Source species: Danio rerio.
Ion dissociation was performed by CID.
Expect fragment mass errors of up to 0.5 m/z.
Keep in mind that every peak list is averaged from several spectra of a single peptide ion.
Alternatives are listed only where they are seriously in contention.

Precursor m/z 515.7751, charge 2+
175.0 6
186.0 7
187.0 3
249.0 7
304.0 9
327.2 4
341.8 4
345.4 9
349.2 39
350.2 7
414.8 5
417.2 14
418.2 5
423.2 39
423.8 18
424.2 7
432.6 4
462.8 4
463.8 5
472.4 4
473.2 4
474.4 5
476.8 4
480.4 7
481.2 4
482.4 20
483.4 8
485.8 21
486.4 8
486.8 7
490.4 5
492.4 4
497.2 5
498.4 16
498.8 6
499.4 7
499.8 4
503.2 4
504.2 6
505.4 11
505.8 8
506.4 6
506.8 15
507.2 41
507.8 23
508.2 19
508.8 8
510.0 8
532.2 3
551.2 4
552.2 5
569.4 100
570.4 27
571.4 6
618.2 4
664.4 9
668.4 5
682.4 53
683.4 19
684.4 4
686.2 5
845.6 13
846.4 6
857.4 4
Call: ANYISHGLR, probability 0.99
Mods: none | Share of listed intensity explained: 53% | Bonds covered: 5 of 8 | Residues the ladder does not order: A1-N2, G7-R9
Labelled peaks:
175.0 6 none
186.0 7 none
187.0 3 none
249.0 7 none
304.0 9 none
327.2 4 none
341.8 4 y6²⁺
345.4 9 y3
349.2 39 b3
350.2 7 b3 isotope
414.8 5 none
417.2 14 none
418.2 5 none
423.2 39 y7²⁺
423.8 18 none
424.2 7 none
432.6 4 none
462.8 4 none
463.8 5 none
472.4 4 none
473.2 4 none
474.4 5 none
476.8 4 none
480.4 7 none
481.2 4 none
482.4 20 y4
483.4 8 y4 isotope
485.8 21 none
486.4 8 none
486.8 7 none
490.4 5 none
492.4 4 none
497.2 5 none
498.4 16 none
498.8 6 none
499.4 7 none
499.8 4 none
503.2 4 none
504.2 6 none
505.4 11 none
505.8 8 none
506.4 6 none
506.8 15 none
507.2 41 prec-H2O²⁺
507.8 23 none
508.2 19 none
508.8 8 none
510.0 8 none
532.2 3 none
551.2 4 none
552.2 5 none
569.4 100 y5
570.4 27 y5 isotope
571.4 6 none
618.2 4 none
664.4 9 y6-H2O
668.4 5 b6-H2O
682.4 53 y6
683.4 19 y6 isotope
684.4 4 none
686.2 5 none
845.6 13 y7
846.4 6 y7 isotope
857.4 4 none